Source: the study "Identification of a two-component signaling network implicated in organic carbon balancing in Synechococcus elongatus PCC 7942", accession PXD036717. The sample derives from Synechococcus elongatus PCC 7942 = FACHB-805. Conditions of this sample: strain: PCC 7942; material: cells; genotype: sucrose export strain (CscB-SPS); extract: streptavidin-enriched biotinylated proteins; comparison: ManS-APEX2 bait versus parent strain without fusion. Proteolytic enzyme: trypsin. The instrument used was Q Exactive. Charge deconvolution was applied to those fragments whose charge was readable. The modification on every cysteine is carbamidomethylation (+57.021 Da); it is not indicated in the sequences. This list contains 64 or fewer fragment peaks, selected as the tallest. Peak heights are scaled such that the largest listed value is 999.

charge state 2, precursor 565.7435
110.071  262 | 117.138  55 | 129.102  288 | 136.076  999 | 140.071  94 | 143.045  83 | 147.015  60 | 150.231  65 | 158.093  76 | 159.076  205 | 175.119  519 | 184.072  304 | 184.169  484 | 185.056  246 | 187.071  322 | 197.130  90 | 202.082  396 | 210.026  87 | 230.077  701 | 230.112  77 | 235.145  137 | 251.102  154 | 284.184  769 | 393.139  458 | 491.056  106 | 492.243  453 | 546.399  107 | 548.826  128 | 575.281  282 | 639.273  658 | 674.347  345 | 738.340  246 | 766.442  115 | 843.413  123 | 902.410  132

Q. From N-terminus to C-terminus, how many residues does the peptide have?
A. Residue count: 9.

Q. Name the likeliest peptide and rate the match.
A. NDYVM[Oxidation]STER
Reliability: 99%

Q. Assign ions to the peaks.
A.
175.119	y(1) +R
492.243	y(4) +STE
639.273	y(5) +M[Oxidation]
738.340	y(6) +V
230.077	b(2) +ND
393.139	b(3) +Y
158.093	y(1)-NH3
575.281	y(5)-CH4SO
674.347	y(6)-CH4SO
202.082	a(2)
136.076	immonium Y

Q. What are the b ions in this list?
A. b2 and b3.

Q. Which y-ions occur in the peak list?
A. y1, y4, y5 and y6.

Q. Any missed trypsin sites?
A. The peptide contains none.

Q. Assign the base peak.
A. Identity of m/z 136.076: immonium Y - the immonium ion of tyrosine.